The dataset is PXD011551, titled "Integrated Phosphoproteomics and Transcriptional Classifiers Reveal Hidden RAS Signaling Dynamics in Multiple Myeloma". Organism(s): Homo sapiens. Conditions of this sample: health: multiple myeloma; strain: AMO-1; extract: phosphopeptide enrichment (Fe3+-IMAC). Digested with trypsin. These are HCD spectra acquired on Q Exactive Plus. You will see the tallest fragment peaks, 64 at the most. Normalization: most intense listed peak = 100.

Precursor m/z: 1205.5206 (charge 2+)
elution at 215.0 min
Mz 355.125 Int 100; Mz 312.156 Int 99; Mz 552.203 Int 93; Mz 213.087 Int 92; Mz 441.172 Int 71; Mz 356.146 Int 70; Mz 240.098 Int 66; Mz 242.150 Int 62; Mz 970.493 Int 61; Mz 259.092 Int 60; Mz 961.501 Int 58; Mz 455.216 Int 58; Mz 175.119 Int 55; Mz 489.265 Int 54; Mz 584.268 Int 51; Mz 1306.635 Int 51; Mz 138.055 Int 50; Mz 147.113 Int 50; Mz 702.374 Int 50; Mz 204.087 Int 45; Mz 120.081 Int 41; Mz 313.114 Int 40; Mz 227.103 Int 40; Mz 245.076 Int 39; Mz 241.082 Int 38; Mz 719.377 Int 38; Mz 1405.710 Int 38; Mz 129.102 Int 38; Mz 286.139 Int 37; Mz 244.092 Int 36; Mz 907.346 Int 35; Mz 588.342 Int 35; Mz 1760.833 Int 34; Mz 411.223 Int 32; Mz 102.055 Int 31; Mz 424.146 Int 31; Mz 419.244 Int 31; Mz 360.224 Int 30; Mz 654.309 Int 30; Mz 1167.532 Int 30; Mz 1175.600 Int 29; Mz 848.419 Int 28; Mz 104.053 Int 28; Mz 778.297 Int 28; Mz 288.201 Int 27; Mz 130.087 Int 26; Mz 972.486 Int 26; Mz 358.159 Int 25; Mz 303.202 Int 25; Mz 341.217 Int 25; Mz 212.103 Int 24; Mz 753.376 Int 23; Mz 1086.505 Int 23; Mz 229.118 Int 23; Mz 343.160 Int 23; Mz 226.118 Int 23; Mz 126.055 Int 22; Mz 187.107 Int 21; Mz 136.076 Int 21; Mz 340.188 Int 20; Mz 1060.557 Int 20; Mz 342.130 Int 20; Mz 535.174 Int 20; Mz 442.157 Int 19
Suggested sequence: (-17.03)-QQDS(+79.97)QPEEVMDVLEMVENVK [highly likely, 90%]
Chemical formula: C97H157N24O41PS2
Calculated monoisotopic mass: 2409.0117 Da
Precursor error: +6.2 ppm
Cleavages seen: 14 of 19
Source protein: Pinin (PNN, Q9H307)
Location: 378-397
Species: Homo sapiens
Stretches of unproven order: Q1-Q2, S4-Q5, P6-E8, N18-V19
Fragment assignments:
y1: 147.113
y3: 360.224
y4: 489.265
y5: 588.342
y6: 719.377
y7: 848.419
y8: 961.501
y9: 1060.557
y10: 1175.600
y11: 1306.635
y12: 1405.710
y15: 1760.833
b2: 240.098
b3: 355.125
y1-18: 129.102
y1-17: 130.087
b4-98: 424.146
b5-98: 552.203
b7-98: 778.297
b8-98: 907.346
a2: 212.103
int. VEN: 343.160
int. PEE: 356.146
int. EEV: 358.159
int. PEEV: 455.216
imm E: 102.055
imm M: 104.053